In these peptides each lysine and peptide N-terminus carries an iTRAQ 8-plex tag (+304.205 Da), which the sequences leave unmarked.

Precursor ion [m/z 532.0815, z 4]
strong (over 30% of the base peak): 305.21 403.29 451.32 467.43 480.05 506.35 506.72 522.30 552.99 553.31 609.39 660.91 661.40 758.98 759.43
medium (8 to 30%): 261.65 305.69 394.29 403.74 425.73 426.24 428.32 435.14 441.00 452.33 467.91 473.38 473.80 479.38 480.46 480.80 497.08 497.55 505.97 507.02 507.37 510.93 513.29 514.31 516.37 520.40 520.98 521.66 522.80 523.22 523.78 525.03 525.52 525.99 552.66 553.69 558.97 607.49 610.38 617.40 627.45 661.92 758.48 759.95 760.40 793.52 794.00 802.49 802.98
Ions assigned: 451.32 y1 +K; 522.30 y2 +A; 609.39 y3 +S; 305.21 y3(2+); 403.29 y5(2+) +PV; 617.40 b6(2+); 660.91 b7(2+) +S; 758.98 b9(2+) +PV; 802.49 b10(2+) +S; 452.33 y1+i; 610.38 y3+i
Suggested sequence: KLPQSASPVSAK - 99%
Modifications: only the fixed ones | Theoretical neutral mass: 2124.3035 Da | Mass error: -3.1 ppm | Backbone bonds with an ion: 5 of 11 | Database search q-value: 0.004 | From protein: Protein deacetylase HDAC6 (Hdac6, A0A8I6GM68) | Species: Rattus norvegicus | Observed mass: 2124.297 Da

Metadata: The sample is from Rattus norvegicus. The digestion used trypsin. These are CID spectra acquired on Orbitrap Fusion. Fragment masses are of low resolution, good to about 0.5 m/z.